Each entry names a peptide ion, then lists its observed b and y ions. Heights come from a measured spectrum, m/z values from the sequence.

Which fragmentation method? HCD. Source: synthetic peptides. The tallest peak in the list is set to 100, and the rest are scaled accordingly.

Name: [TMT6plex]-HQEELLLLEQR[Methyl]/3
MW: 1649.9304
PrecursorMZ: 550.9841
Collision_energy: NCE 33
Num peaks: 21
189.135 6 y1
248.147 8 b2 2+
280.164 2 y4 2+
312.669 24 b3 2+
317.193 18 y2
336.706 2 y5 2+
367.229 12 b1
377.190 100 b4 2+
433.732 61 b5 2+
446.236 21 y3
490.274 8 b6 2+
495.288 4 b2
559.320 33 y4
624.330 3 b3
672.404 27 y5
753.373 13 b4
785.488 12 y6
866.457 11 b5
898.572 4 y7
979.541 5 b6
1027.615 1 y8

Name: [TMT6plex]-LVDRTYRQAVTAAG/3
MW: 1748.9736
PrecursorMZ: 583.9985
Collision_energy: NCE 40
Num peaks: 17
147.076 89 y2
218.114 11 y3
319.161 5 y4
343.254 42 b1
357.229 32 b4 2+
442.323 26 b2
489.285 18 b6 2+
557.350 100 b3
567.335 50 b7 2+
597.323 82 y11 2+
631.364 16 b8 2+
666.883 32 b9 2+
716.417 24 b10 2+
766.941 39 b11 2+
802.460 11 b12 2+
936.490 5 y9
1037.537 16 y10

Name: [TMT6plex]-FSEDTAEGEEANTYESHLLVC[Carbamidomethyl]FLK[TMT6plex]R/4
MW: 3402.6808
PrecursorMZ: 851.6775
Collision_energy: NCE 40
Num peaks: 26
175.119 65 y1
377.239 15 b1
464.271 14 b2
526.318 7 y6 2+
582.860 24 y7 2+
593.313 32 b3
639.402 35 y8 2+
707.931 21 y9 2+
708.340 100 b4
751.447 46 y10 2+
809.388 67 b5
815.969 29 y11 2+
880.425 75 b6
897.500 33 y12 2+
948.024 19 y13 2+
952.560 28 y5
1005.046 16 y14 2+
1009.468 60 b7
1040.564 17 y15 2+
1051.628 34 y6
1066.489 41 b8
1164.712 39 y7
1195.532 31 b9
1277.797 33 y8
1324.574 17 b10
1414.855 9 y9

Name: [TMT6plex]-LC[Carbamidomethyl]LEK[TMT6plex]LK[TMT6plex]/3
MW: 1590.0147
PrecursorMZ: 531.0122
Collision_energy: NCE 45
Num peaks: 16
343.254 72 b1
376.276 100 y1
423.812 22 y3 2+
488.334 11 y4 2+
489.360 63 y2
503.285 70 b2
544.876 13 y5 2+
551.838 19 b5 2+
608.380 5 b6 2+
616.369 31 b3
624.891 32 y6 2+
745.412 49 b4
975.660 7 y4
1088.744 4 y5
1102.669 2 b5
1248.775 4 y6

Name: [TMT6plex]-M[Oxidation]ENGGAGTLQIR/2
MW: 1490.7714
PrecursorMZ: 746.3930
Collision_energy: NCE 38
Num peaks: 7
175.119 100 y1
377.206 17 b1
529.346 17 y4
687.415 17 y6
872.495 33 y9
986.538 50 y10
1115.580 33 y11

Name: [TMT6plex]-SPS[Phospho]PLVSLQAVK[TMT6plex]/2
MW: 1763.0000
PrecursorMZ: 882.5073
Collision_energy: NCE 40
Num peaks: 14
317.202 100 b1
376.276 90 y1
414.255 6 b2
475.344 36 y2
546.381 39 y3
581.253 2 b3
674.440 25 y4
787.524 13 y5
791.390 3 b5
874.556 30 y6
890.459 2 b6
973.624 10 y7
1086.708 2 y8
1183.761 12 y9

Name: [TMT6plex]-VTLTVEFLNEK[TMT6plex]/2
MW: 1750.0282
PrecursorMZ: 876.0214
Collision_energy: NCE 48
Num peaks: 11
329.239 100 b1
376.276 63 y1
430.286 87 b2
505.318 15 y2
543.370 42 b3
619.361 17 y3
644.418 44 b4
732.445 8 y4
743.486 6 b5
872.529 26 b6
879.514 7 y5

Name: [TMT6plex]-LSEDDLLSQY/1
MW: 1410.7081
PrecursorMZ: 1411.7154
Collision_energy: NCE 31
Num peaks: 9
343.254 11 b1
430.286 5 b2
559.329 8 b3
674.356 30 b4
789.383 100 b5
902.467 64 b6
1015.551 58 b7
1102.583 24 b8
1230.641 17 b9

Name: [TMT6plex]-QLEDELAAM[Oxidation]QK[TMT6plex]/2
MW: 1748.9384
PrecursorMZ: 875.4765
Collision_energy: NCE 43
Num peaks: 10
358.229 100 b1
376.276 38 y1
471.313 28 b2
504.334 19 y2
600.355 20 b3
715.382 55 b4
844.425 41 b5
957.509 20 b6
1028.546 16 b7
1099.583 7 b8

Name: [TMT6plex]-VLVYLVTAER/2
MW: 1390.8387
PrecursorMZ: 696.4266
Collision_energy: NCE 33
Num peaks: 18
175.119 87 y1
304.162 4 y2
329.239 100 b1
375.199 5 y3
442.323 57 b2
476.246 9 y4
541.391 47 b3
575.315 9 y5
688.399 16 y6
704.454 37 b4
817.539 33 b5
851.462 28 y7
916.607 19 b6
950.531 24 y8
1017.655 8 b7
1063.615 47 y9
1088.692 2 b8
1217.734 9 b9